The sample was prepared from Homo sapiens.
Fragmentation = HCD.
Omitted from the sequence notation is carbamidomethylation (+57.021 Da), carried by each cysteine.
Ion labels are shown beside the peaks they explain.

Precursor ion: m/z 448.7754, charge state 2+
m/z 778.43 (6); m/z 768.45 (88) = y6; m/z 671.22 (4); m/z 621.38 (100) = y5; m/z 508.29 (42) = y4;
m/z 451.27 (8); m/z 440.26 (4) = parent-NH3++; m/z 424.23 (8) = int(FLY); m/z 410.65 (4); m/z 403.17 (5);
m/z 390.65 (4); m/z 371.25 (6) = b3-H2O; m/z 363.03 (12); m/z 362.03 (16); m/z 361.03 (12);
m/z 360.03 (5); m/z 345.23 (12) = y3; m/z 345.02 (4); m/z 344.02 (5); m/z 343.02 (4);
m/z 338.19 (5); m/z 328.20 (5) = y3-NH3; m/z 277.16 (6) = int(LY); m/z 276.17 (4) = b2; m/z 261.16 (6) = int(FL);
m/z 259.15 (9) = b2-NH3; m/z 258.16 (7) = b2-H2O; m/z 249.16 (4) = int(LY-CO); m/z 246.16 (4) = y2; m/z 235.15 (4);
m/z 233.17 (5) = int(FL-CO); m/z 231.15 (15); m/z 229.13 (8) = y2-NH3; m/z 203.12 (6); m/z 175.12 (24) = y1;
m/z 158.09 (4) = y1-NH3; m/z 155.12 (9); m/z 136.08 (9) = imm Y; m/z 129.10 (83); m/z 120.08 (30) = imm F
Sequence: KFLYVAR, 0.99
Molecular formula: C44H69N11O9
Calculated monoisotopic mass: 895.5280 Da
Precursor error: +9.2 ppm
Explained intensity: 65%
Protein: Sulfotransferase 1C2 (SULT1C2, O00338)
Residues: 125-131
Precursor neutral mass: 895.536 Da